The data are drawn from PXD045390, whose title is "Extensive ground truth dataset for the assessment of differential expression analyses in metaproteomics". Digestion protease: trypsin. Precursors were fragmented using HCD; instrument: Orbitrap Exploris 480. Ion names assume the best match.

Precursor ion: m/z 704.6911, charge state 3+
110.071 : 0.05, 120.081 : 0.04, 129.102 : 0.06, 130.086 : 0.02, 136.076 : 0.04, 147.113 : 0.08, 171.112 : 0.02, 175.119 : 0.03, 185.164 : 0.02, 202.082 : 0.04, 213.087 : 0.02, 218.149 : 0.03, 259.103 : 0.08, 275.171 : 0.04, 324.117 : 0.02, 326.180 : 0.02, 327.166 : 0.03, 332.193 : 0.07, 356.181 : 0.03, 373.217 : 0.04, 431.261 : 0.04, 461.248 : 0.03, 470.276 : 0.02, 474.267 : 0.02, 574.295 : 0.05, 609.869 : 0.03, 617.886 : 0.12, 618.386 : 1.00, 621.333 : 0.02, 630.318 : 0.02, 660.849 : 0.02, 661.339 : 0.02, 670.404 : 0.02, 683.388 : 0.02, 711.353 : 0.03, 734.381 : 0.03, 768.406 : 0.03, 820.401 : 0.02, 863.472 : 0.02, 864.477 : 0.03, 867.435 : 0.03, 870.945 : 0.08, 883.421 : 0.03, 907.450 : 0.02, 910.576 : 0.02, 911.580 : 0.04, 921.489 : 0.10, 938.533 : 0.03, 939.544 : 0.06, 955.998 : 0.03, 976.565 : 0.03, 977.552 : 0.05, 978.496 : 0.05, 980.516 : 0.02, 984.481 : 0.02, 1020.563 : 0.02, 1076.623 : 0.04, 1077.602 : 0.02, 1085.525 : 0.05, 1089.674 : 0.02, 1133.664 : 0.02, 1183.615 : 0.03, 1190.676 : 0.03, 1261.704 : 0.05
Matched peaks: 921.489 is y9, 870.945 is y16^2, 259.103 is b3, 574.295 is y6, 110.071 is imm H, 120.081 is imm F, 136.076 is imm Y, 202.082 is b2, 461.248 is y9^2, 356.181 is y7^2, 175.119 is y1, 955.998 is y18^2, 711.353 is y7, 734.381 is y13^2, 1183.615 is y11, 660.849 is y12^2, 1020.563 is y10
Matches:
  SNGISSVFHYVPLHSSPAGR (confidence 0.99)
PTMs: none
Formula: C94H142N28O28
Calculated mass: 2111.0548 Da
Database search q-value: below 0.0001
Neutral mass: 2111.051 Da